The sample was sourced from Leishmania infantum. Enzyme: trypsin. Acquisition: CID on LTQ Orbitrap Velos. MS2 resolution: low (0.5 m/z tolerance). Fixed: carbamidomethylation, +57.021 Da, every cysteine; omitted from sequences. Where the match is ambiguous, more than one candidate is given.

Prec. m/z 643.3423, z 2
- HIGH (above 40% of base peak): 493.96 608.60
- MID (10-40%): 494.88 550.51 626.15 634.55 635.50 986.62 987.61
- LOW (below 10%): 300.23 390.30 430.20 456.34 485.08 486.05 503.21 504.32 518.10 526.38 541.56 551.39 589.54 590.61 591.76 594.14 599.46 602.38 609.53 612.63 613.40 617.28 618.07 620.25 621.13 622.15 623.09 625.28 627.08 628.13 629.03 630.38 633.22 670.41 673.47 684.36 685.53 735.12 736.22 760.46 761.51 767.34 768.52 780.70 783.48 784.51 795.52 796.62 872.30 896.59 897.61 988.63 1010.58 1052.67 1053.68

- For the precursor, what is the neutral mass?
  1284.670 Da, which is the difference m/z − 1.00728 multiplied by 2.

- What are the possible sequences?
  ADIPESAVLNTR
Confidence: 99%

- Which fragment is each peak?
  493.96 y9++, 634.55 precursor-H2O++, 986.62 y9, 550.51 y10++, 987.61 y9 13C, 503.21 y4, 602.38 y5, 896.59 b9, 390.30 y3, 783.48 b8, 760.46 y7, 613.40 b6, 300.23 b3, 897.61 b9 13C, 784.51 b8 13C, 504.32 y4 13C, 684.36 b7, 673.47 y6, 1010.58 b10, 526.38 b5

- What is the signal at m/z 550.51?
  The peak at m/z 550.51 comes from y10++, that is, the last 10 residues (IPESAVLNTR), charge 2+.